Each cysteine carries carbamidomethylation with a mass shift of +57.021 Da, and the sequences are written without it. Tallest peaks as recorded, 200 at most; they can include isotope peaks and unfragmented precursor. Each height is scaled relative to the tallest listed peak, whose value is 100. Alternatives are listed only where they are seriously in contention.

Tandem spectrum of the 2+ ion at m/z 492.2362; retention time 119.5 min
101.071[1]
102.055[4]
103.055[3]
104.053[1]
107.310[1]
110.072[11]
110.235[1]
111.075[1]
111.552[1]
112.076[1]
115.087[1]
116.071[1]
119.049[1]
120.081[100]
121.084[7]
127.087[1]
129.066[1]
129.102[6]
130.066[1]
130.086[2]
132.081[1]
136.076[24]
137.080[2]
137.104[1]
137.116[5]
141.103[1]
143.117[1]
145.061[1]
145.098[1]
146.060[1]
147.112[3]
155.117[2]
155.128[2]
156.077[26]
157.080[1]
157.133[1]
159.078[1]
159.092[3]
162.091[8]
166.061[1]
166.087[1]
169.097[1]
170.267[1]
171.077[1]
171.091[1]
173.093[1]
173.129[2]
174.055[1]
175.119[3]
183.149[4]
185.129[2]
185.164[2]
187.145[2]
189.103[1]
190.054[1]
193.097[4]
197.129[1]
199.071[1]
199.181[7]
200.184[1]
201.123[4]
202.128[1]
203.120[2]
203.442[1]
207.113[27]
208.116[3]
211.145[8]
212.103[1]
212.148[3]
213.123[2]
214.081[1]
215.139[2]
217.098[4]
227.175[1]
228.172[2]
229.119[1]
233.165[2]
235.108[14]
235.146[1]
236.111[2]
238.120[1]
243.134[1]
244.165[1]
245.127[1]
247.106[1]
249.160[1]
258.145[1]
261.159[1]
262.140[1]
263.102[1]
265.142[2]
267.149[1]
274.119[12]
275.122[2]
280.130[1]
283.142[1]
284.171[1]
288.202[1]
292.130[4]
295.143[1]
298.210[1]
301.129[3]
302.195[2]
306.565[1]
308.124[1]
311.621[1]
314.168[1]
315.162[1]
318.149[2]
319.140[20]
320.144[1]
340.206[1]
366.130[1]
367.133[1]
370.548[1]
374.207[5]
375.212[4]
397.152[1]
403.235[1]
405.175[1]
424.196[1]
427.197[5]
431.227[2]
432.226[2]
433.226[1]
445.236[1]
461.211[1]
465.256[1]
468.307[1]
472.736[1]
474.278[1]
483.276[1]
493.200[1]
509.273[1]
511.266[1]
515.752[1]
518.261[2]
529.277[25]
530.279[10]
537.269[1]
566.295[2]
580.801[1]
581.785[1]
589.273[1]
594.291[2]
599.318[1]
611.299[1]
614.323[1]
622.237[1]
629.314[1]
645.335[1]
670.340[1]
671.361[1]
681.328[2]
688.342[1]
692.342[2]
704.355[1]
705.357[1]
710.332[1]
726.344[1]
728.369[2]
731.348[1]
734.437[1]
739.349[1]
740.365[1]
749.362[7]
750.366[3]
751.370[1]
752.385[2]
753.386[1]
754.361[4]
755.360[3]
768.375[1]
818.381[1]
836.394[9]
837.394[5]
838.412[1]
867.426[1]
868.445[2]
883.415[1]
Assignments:
156.08: y(1) +H
319.14: y(2) +Y
529.28: y(4) +PL
265.14: y(4)++
692.34: y(5) +Y
749.36: y(6) +G
836.39: y(7) +S
235.11: b(2) +FS
292.13: b(3) +G
301.13: y(2)-H2O
511.27: y(4)-H2O
818.38: y(7)-H2O
217.10: b(2)-H2O
274.12: b(3)-H2O
207.11: a(2)
145.06: internal-SG
183.15: internal-PL-CO
211.15: internal-PL
308.12: internal-SGY
374.21: internal-YPL
405.18: internal-SGYP
431.23: internal-GYPL
537.27: internal-YPLY
110.07: immonium H
120.08: immonium F
136.08: immonium Y
111.08: immonium H iso1
121.08: immonium F iso1
137.08: immonium Y iso1
157.08: y(1) iso1
208.12: a(2) iso1
236.11: b(2) iso1
275.12: b(3)-H2O iso1
320.14: y(2) iso1
530.28: y(4) iso1
750.37: y(6) iso1
751.37: y(6) iso2
837.39: y(7) iso1
Ranked matches:
* FSGYPLYH [almost certain]
Calculated mass: 982.4549 Da
Mass error: +3.0 ppm
Share of listed intensity explained: 66%
Backbone bonds with an ion: 6 of 7
Neutral mass: 982.458 Da
Order taken from the database: P5-L6

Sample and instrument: The sample derives from Homo sapiens. Sample details: material: prostate tissue (FFPE); method: Super-SILAC spike-in, Q Exactive; extract: whole cell protein extract, FASP, SAX fractionated. Peptides were fragmented with HCD.